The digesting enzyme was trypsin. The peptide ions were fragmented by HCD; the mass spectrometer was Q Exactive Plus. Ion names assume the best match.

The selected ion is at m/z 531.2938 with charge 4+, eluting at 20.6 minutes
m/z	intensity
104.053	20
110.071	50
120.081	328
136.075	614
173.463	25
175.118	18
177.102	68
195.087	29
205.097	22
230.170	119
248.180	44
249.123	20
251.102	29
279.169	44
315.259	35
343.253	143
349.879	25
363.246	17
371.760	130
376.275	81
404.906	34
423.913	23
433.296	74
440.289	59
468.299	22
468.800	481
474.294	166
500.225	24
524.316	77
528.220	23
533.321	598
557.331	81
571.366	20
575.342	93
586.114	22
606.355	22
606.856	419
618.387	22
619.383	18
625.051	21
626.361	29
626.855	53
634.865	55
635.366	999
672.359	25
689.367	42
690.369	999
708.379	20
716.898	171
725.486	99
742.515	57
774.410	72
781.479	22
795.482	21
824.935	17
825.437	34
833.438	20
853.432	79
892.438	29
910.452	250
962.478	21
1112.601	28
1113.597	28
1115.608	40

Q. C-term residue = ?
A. Lysine, written K.

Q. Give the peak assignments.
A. 376.275 -> y1 | 742.515 -> y4 | 371.760 -> y4++ | 440.289 -> y5++ | 468.800 -> y6++ | 533.321 -> y7++ | 606.856 -> y8++ | 404.906 -> y8+++ | 635.366 -> y9++ | 423.913 -> y9+++ | 716.898 -> y10++ | 774.410 -> y11++ | 824.935 -> y12++ | 343.253 -> b1 | 474.294 -> b2 | 575.342 -> b3 | 690.369 -> b4 | 853.432 -> b5 | 910.452 -> b6 | 725.486 -> y4-NH3 | 363.246 -> y4-NH3++ | 524.316 -> y7-H2O++ | 626.361 -> y9-H2O++ | 626.855 -> y9-NH3++ | 708.379 -> y10-NH3++ | 557.331 -> b3-H2O | 672.359 -> b4-H2O | 892.438 -> b6-H2O | 315.259 -> a1 | 825.437 -> a5 | 177.102 -> internal GF-CO | 195.087 -> internal GH | 205.097 -> internal GF | 104.053 -> immonium M | 110.071 -> immonium H | 120.081 -> immonium F | 136.075 -> immonium Y | 230.170 -> whole tag

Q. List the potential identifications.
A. [+229.1629]-IMTDYGFEGHPLRK[+229.1629]
Probability correct: 0.99
Lower-ranked matches: none

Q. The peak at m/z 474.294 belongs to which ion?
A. It is b2 at m/z 474.294: the first 2 residues (IM), charge 1+.

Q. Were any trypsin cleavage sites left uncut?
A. Yes, 1: after R13.

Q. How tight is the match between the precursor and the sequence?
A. m/z (calc) = 531.2934; error = +0.7 ppm.

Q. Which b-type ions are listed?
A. b1, b2, b3, b4, b5 and b6.